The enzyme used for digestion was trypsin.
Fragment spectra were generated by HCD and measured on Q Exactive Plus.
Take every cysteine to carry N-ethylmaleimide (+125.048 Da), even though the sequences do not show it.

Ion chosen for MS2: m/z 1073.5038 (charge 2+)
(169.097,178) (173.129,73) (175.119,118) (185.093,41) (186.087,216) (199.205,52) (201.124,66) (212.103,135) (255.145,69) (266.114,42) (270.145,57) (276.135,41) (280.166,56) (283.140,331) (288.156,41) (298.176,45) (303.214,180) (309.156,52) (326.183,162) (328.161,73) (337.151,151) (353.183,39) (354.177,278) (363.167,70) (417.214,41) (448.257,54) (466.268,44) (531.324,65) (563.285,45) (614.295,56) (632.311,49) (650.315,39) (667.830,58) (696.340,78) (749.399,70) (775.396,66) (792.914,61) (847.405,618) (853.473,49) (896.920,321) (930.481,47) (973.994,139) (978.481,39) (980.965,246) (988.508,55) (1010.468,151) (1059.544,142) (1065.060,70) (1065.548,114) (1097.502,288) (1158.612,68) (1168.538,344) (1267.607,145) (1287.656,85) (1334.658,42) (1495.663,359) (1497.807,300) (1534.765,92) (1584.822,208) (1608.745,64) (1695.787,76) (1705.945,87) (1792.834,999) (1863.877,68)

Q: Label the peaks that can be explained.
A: 169.097 int(PA), 175.119 y_1, 185.093 int(PS), 186.087 b_2, 212.103 int(NP), 255.145 a_3, 266.114 b_3-NH3, 280.166 int(PSI-H2O), 283.140 b_3, 298.176 int(PSI), 326.183 a_4, 337.151 b_4-NH3, 353.183 int(PAPS), 354.177 b_4, 466.268 int(PAPSI), 696.340 int(PSICVA), 847.405 y_7, 896.920 y_15++, 978.481 b_9, 980.965 y_17++, 1010.468 y_8, 1097.502 y_9, 1168.538 y_10, 1267.607 y_11, 1495.663 y_12, 1608.745 y_13, 1695.787 y_14, 1792.834 y_15, 1863.877 y_16

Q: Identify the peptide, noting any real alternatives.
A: ANPAPSICVASYPSNTSWR - 99%
Apparently also in the isolation window: TVSFQSPIEVANVEDIDKR (2+, m/z 1074.05): 201.124 b_2, 288.156 b_3, 303.214 y_2, 531.324 y_4, 563.285 b_5, 650.315 b_6, 775.396 y_6, 988.508 y_8, 1059.544 y_9, 1158.612 y_10, 1287.656 y_11, 1584.822 y_14